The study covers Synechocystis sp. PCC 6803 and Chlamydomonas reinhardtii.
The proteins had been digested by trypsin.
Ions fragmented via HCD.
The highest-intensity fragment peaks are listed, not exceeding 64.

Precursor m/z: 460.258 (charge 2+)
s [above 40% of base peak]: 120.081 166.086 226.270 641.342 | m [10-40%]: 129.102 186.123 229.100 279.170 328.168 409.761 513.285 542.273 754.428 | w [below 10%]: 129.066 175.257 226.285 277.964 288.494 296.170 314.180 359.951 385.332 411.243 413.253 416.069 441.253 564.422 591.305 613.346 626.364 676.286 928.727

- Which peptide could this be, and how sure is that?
  1. GAGKPMVLF (confidence 99%)

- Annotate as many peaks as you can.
  166.086 → y1+
279.170 → y2+
129.066 → b2+
314.180 → b4+
542.273 → b6+
641.342 → b7+
754.428 → b8+
296.170 → b4-H2O+
613.346 → a7+
186.123 → int(GK)
229.100 → int(PM)
328.168 → int(PMV)
441.253 → int(PMVL)
120.081 → imm. F